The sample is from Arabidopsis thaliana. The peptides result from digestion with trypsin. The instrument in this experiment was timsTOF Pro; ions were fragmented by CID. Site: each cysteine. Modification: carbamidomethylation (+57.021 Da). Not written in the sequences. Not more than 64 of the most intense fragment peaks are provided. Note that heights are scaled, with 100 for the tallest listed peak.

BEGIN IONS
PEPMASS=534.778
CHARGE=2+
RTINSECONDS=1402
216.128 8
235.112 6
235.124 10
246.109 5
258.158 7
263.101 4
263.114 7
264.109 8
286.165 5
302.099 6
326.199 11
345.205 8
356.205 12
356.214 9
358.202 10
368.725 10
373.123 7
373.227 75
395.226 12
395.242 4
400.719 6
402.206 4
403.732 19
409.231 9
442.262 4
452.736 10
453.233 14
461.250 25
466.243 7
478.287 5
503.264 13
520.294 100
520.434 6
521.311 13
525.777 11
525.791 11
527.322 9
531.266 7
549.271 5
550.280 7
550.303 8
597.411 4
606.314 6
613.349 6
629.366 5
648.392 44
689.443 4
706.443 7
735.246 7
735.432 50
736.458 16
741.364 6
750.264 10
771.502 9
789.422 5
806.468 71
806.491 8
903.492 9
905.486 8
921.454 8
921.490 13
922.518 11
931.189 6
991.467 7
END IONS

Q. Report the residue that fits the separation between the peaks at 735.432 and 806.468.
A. It works out to 71.036, which fits alanine (A) (residue mass 71.037).

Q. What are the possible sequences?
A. {"FDASKFPTR": "99%"}

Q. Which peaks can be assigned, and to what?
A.
ion	m/z
y4	520.294
y3	373.227
y7	806.468
y6	735.432
y5	648.392
y8++	461.250
y7++	403.732
y8	921.490
y4-NH3	503.264
y7-NH3++	395.226
parent-H2O++	525.777
y8-NH3++	452.736
y8-H2O	903.492
y2-H2O	258.158
b5-H2O	531.266
a2	235.112
y7-NH3	789.422
b5	549.271
b2	263.101
internal DASK	402.206

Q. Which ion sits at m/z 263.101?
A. m/z 263.101 represents b2, namely the first 2 residues (FD), charge 1+.